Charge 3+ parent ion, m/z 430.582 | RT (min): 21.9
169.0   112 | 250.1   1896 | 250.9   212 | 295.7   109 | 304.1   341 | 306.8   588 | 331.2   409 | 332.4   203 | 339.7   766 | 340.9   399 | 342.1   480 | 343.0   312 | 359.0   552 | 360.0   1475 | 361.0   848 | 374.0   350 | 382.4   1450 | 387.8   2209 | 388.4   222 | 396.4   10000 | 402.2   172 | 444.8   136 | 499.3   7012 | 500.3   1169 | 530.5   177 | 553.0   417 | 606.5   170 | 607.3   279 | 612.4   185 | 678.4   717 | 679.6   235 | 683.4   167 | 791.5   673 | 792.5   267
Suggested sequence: GQRPPAALPAPSK
How sure: 0.99
Modifications: none; Chemical formula: C57H96N18O16; Share of listed intensity explained: 72%; Backbone bonds with an ion: 6 of 12; From protein: WAP four-disulfide core domain 2 (WFDC2, A0A8V0YTD7); Protein positions: 46-58; Protein's organism: Gallus gallus
What each peak is:
ion	m/z
b8^2	396.4
y5	499.3
y5^2	250.1
y5 M+1	500.3
b7^2	339.7
b7	678.4
b8	791.5
y6^2	306.8
y11^2	553.0
y3	331.2
b6	607.3
b8 M+1	792.5
b7 M+1	679.6
y6	612.4
y4	402.2
y7	683.4

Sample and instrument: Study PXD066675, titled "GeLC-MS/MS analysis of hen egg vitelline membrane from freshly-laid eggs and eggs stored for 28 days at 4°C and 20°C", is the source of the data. This sample is of Gallus gallus origin. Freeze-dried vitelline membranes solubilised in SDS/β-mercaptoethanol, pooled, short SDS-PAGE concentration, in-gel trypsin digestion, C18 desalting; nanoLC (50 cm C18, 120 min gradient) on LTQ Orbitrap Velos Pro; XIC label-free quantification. The sample: strain: Lohmann Tradition laying hens; material: egg vitelline membrane; time: 0 days (freshly laid); treatment: none (freshly laid). enzyme=trypsin. Instrument for these spectra: LTQ Orbitrap Velos. Expect fragment mass errors of up to 0.5 m/z.